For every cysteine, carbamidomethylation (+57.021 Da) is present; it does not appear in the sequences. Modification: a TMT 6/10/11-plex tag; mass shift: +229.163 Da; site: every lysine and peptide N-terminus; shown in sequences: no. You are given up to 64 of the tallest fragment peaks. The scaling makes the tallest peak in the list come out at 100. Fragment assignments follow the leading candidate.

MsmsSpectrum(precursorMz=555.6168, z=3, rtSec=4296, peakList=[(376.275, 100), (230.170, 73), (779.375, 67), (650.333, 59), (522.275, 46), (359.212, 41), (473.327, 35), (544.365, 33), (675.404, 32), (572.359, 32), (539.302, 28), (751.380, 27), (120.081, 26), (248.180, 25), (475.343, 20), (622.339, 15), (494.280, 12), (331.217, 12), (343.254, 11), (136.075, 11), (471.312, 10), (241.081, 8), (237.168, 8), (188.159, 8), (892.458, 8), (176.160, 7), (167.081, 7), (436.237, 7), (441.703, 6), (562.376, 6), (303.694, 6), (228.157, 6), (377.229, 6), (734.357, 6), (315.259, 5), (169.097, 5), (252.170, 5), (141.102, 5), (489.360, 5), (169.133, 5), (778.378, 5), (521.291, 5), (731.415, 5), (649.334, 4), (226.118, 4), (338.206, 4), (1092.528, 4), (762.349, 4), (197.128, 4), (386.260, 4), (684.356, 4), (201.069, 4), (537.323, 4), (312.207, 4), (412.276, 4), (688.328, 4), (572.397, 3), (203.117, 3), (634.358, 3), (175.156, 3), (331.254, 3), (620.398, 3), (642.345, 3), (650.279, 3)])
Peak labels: 376.275 = y1 +K, 475.343 = y2 +V, 642.345 = y3 +S[Phospho], 359.212 = b1 +E, 522.275 = b2 +Y, 650.333 = b3 +Q, 779.375 = b4 +E, 892.458 = b5 +L, 544.365 = y3-H3PO4, 675.404 = y4-H3PO4, 338.206 = y4-H3PO4^2, 762.349 = b4-NH3, 1092.528 = b7-H3PO4, 331.217 = a1, 494.280 = a2, 622.339 = a3, 751.380 = a4, 136.075 = Y immonium, 230.170 = whole tag
Peptide matches: {"EYQELMS[Phospho]VK": 0.99}
Modified residues: phosphorylation on S7
Molecular formula: C65[13C]8H120N13[15N]2O24PS
Backbone bonds with an ion: 8 of 8
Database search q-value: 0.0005
Order not shown by the fragments: none

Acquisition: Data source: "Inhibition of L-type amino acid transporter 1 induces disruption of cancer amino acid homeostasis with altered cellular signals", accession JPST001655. Sample species: Homo sapiens. Sample details: material: biliary tract cancer cells; strain: KKU-213; time: 30 min; extract: Fe(III)-IMAC phosphopeptide enrichment. Proteins were digested with trypsin. Spectrometer: Q Exactive.